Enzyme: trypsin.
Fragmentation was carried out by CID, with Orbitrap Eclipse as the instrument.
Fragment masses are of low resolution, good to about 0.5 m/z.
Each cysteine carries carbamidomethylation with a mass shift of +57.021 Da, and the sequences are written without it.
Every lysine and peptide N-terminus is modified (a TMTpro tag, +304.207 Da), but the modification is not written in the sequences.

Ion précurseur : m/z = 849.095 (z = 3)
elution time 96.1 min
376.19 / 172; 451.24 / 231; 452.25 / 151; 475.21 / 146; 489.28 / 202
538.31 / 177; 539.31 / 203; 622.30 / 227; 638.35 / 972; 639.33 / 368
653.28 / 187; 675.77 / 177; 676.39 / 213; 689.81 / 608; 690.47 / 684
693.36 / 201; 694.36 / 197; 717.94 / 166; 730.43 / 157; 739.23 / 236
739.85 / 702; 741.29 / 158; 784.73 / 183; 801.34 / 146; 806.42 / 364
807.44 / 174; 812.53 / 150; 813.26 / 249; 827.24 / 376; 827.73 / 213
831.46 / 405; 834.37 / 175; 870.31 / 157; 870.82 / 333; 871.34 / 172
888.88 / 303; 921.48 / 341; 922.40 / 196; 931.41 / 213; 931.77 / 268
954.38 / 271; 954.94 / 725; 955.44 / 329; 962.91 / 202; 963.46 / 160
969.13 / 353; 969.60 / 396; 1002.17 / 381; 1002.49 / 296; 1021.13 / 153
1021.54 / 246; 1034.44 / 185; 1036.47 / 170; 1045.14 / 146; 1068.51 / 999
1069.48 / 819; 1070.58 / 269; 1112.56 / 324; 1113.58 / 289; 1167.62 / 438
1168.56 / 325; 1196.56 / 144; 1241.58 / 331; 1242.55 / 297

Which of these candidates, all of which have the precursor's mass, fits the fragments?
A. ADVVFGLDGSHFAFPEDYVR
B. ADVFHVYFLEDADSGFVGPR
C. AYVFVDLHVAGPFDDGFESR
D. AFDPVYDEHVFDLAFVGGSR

It's D: AFDPVYDEHVFDLAFVGGSR. Per candidate, the matched b and y ions number 3 for A, 2 for B, 9 for C and 20 for D.

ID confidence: 99%
Peaks accounted for:
- y4, 376.19
- y5, 475.21
- y6, 622.30
- b3, 638.35
- b3 isotope, 639.33
- y7-NH3, 676.39
- b9^2+, 689.81
- y7, 693.36
- b10-H2O^2+, 730.43
- b10^2+, 739.85
- y8, 806.42
- y8 isotope, 807.44
- b5, 834.37
- b12^2+, 870.82
- y9, 921.48
- y9 isotope, 922.40
- y17^2+, 954.94
- b15^2+, 1036.47
- y10, 1068.51
- y10 isotope, 1069.48
- b7, 1112.56
- b7 isotope, 1113.58
- y11, 1167.62
- y11 isotope, 1168.56
- b8, 1241.58
- b8 isotope, 1242.55